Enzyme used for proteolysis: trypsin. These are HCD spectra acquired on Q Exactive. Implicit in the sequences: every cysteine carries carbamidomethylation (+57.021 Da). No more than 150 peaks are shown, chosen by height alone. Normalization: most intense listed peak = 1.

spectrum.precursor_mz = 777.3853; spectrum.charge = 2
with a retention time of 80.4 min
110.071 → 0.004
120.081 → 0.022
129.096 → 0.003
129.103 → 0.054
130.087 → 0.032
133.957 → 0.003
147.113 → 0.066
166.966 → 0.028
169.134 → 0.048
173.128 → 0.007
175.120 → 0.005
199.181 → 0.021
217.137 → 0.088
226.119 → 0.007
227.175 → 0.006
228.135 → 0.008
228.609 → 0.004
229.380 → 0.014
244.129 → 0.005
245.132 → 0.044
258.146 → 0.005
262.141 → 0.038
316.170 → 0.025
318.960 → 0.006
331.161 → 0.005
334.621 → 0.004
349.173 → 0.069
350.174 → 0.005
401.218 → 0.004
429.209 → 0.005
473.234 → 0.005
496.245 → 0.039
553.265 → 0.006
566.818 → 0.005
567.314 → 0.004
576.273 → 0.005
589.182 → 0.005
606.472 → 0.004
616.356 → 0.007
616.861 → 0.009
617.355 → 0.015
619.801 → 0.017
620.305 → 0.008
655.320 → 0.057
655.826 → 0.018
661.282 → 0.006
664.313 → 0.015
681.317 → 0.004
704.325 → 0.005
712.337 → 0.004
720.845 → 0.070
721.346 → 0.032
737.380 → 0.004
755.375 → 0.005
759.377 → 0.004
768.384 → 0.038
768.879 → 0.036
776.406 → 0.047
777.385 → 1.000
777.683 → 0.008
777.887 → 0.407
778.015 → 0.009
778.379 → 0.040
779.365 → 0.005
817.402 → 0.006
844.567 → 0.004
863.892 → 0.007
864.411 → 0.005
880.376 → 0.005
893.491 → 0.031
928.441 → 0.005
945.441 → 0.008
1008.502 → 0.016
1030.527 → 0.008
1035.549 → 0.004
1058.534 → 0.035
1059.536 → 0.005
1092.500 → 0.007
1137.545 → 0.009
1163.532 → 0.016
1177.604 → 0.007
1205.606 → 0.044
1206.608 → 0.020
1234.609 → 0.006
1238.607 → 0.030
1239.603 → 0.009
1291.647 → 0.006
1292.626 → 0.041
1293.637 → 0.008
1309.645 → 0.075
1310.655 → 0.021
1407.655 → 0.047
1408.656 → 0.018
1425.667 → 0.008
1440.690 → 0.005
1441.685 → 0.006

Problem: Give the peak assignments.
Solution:
147.113 → y1
262.141 → y2
349.173 → y3
496.245 → y4
737.380 → y6
893.491 → y7
1008.502 → y8
1137.545 → y9
1238.607 → y10
619.801 → y10^2
1309.645 → y11
655.320 → y11^2
1440.690 → y12
720.845 → y12^2
245.132 → b2
316.170 → b3
661.282 → b6
817.402 → b7
945.441 → b8
473.234 → b8^2
1058.534 → b9
1205.606 → b10
1292.626 → b11
1407.655 → b12
704.325 → b12^2
129.103 → y1-18
130.087 → y1-17
244.129 → y2-18
331.161 → y3-18
1291.647 → y11-18
712.337 → y12-17^2
217.137 → a2
1177.604 → a10
768.384 → p-18^2
777.385 → p^2
120.081 → immonium F
350.174 → y3 13C
620.305 → y10^2 13C
655.826 → y11^2 13C
721.346 → y12^2 13C
768.879 → p-18^2 13C
777.887 → p^2 13C
1059.536 → b9 13C
1206.608 → b10 13C
1239.603 → y10 13C
1293.637 → b11 13C
1310.655 → y11 13C
1408.656 → b12 13C
1441.685 → y12 13C

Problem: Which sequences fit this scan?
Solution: IMATEDRQLFSDK, 0.99

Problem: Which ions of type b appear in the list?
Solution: b2, b3, b6, b7, b8, b9, b10, b11 and b12.

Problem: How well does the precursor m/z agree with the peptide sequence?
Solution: Expected m/z 777.3850; deviation +0.3 ppm.

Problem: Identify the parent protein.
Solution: Carbamoyl-phosphate synthase [ammonia], mitochondrial (Cps1, Q8C196), residues 541 to 553.

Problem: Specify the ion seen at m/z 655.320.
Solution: Assignment for m/z 655.320: y11^2, i.e. the last 11 residues (ATEDRQLFSDK), charge 2+.